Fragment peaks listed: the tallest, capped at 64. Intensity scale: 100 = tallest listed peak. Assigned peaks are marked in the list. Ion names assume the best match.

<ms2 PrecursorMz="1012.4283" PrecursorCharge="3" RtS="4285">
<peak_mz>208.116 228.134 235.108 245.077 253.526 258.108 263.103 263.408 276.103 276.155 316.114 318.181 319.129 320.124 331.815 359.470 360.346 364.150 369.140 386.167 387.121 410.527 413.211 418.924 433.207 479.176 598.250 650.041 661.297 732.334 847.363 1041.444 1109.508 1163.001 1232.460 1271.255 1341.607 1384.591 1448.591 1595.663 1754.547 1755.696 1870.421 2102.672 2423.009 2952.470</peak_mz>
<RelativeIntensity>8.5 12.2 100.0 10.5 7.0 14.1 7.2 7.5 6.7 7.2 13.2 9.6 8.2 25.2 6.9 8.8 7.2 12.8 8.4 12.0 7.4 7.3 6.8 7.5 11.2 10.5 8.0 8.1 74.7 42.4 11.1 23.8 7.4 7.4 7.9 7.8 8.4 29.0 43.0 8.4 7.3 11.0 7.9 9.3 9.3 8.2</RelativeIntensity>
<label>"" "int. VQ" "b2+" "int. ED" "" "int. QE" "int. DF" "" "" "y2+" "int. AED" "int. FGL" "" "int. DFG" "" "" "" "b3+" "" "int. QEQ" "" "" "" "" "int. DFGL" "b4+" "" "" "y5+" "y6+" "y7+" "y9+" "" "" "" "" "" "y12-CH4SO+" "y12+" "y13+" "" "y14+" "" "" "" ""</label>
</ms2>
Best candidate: YAEDFGLVQEQC[Carbamidomethyl]FPYM[Oxidation]GHDAPC[Carbamidomethyl]QEK
P(correct): 90%
Molecular formula: C132H187N33O44S3
Intensity explained: 71%
Bonds covered: 11 of 24
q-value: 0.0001
Residues the ladder does not order: Y1-A2, F5-Q11, P14-M16, G17-H18, P21-Q23, E24-K25

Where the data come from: Enzymatic digestion was performed using trypsin. Instrument = Q Exactive.